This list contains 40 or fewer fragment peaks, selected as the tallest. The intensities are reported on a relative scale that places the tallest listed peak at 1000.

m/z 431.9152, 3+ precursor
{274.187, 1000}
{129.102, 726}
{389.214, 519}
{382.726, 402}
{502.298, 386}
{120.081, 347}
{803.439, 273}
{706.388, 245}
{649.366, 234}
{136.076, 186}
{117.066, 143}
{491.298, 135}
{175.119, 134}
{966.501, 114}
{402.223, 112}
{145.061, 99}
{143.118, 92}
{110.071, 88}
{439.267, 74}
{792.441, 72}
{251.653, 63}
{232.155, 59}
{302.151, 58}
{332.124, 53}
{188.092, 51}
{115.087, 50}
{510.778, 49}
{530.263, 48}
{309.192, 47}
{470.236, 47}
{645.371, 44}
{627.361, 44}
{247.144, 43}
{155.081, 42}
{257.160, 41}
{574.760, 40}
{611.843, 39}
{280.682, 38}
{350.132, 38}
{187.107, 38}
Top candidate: AKKYPGFLDVR 99%
PTMs: none
Calculated mass: 1292.7241 Da
Mass error: -0.3 ppm
Bond coverage: 8 of 10
Neutral mass: 1292.724 Da
Stretches of unproven order: A1-K3
Fragment annotation: 120.081: immonium F | 136.076: immonium Y | 155.081: internal PG | 175.119: y1 | 251.653: y4++ | 257.160: y2-NH3 | 274.187: y2 | 302.151: internal PGF | 389.214: y3 | 402.223: y7++ | 491.298: b4 | 502.298: y4 | 510.778: b9++ | 530.263: internal PGFLD | 627.361: b6-H2O | 645.371: b6 | 649.366: y5 | 706.388: y6 | 792.441: b7 | 803.439: y7 | 966.501: y8

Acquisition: Organism of origin: Homo sapiens. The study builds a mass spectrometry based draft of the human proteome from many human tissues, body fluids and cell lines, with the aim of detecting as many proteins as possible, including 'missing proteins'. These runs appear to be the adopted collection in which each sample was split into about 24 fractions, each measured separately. For these spectra the fragmentation method was HCD.